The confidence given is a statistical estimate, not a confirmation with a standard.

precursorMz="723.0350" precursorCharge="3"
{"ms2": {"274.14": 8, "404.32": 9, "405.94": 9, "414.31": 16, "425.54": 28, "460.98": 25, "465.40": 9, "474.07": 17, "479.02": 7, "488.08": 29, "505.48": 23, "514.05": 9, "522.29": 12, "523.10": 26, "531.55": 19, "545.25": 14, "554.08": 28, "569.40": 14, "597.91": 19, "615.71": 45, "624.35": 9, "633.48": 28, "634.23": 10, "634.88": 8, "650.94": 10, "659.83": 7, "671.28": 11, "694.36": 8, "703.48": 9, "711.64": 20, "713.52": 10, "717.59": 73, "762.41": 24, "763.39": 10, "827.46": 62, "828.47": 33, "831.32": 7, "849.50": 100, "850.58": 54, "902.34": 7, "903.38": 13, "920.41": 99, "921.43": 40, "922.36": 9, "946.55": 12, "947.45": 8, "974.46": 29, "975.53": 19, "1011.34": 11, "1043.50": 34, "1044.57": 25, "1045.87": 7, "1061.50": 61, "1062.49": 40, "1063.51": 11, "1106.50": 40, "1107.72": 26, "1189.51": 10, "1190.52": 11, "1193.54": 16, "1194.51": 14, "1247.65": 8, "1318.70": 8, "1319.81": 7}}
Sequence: ALRLDSGNFSWASEQTTRK
Assignment confidence: 0.99
Other candidates: none
Mods: none; Elemental formula: C93H147N29O31; Calculated monoisotopic mass: 2166.0818 Da; Bonds covered: 12 of 18; Organism: Caenorhabditis elegans; Observed mass: 2166.083 Da; Order not fixed by the main ion series: A1-D5, S6-G7, T17-R18
Identified fragments: y3 (404.32), b8²⁺ (414.31), y8²⁺ (460.98), b9-H2O²⁺ (479.02), b9²⁺ (488.08), y4 (505.48), b10-H2O²⁺ (522.29), b10²⁺ (531.55), y9²⁺ (554.08), b5 (569.40), b11²⁺ (624.35), y5 (633.48), b12-H2O²⁺ (650.94), b12²⁺ (659.83), y11²⁺ (671.28), b13-H2O²⁺ (694.36), b13²⁺ (703.48), b7 (713.52), y6 (762.41), y6+i (763.39), b8 (827.46), b8+i (828.47), y7-H2O (831.32), y7 (849.50), y7+i (850.58), y8-H2O (902.34), y8-NH3 (903.38), y8 (920.41), y8+i (921.43), b9 (974.46), b9+i (975.53), b18²⁺ (1011.34), b10-H2O (1043.50), b10-H2O+i (1044.57), b10 (1061.50), b10+i (1062.49), y9 (1106.50), y10 (1193.54), y10+i (1194.51), b11 (1247.65), b12 (1318.70), b12+i (1319.81)

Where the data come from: Sample species: Caenorhabditis elegans. Young adult worms homogenized in NP-40 lysis buffer, Benzonase-treated; insoluble pellet washed, amyloids recovered in water washes and salted out with 200 mM NaCl; trypsin and chymotrypsin digestion; Orbitrap Fusion Lumos LC-MS/MS. Cleaved with trypsin. Measured on Orbitrap Fusion Lumos (HCD). Expect fragment mass errors of up to 0.5 m/z.